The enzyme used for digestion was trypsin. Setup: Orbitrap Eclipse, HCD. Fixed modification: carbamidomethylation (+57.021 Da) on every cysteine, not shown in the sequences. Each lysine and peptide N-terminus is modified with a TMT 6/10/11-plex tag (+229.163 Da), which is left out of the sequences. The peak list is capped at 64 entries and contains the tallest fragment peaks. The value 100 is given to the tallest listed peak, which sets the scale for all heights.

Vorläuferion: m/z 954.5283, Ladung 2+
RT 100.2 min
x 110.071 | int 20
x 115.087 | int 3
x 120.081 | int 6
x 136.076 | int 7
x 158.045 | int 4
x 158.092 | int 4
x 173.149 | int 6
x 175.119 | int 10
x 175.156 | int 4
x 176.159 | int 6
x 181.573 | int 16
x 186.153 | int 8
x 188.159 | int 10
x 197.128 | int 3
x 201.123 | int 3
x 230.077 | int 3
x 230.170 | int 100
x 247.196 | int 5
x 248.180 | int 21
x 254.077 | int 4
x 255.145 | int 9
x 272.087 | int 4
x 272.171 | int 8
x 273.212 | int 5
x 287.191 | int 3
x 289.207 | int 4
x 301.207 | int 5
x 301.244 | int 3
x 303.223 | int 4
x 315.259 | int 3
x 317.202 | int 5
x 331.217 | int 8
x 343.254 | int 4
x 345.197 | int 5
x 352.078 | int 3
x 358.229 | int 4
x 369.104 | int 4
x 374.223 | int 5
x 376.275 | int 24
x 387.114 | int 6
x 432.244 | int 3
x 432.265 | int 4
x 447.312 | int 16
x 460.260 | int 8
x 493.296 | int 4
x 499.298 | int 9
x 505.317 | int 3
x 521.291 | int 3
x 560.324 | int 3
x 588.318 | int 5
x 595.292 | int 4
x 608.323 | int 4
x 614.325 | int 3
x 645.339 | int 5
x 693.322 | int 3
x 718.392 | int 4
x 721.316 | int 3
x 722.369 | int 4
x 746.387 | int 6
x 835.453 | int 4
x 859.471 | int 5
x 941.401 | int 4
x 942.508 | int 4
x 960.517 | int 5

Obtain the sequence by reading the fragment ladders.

For precursor m/z 954.5283 and charge 2+: neutral mass 1907.042 Da.

Series: y; read from: C-terminus; start: water plus a proton (19.018):
y1 376.275: +357.257 = K(+229.16)
y2 447.312: +71.037 = A
y4 722.369: +275.057 = a gap consistent with C(+57.02) + D
y5 835.453: +113.084 = L/I
Step from the final y ion to the whole peptide (MH+): 1072.60 = residues not identified by this step

b ladder, read from the N-terminal end, beginning with a proton (1.007):
b1 331.217: +330.210 = T with the terminal +229.16
b2 460.260: +129.043 = E
b3 588.318: +128.058 = Q
b4 645.339: +57.021 = G
b5 746.387: +101.048 = T
b6 859.471: +113.084 = L/I
b7 960.517: +101.046 = T

Across the two ladders, b 960.517 to the complement of y 835.453: 113.09 = L/I

These singly charged ions give only part of the sequence: TEQGTLTLL[gap 275.057]AK. Any L could be I.

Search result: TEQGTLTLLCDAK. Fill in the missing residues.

- C(+57.02)D: calculated 275.058, observed 275.057
Whole peptide: calculated 1907.044 Da, measured 1907.042.

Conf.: 0.99
Interpreted peaks:
m/z 376.28: y(1) +K
m/z 447.31: y(2) +A
m/z 722.37: y(4) +CD
m/z 835.45: y(5) +L
m/z 331.22: b(1) +T
m/z 460.26: b(2) +E
m/z 588.32: b(3) +Q
m/z 645.34: b(4) +G
m/z 746.39: b(5) +T
m/z 859.47: b(6) +L
m/z 960.52: b(7) +T
m/z 942.51: b(7)-H2O
m/z 303.22: a(1)
m/z 432.27: a(2)
m/z 560.32: a(3)
m/z 718.39: a(5)
m/z 230.17: cleaved tag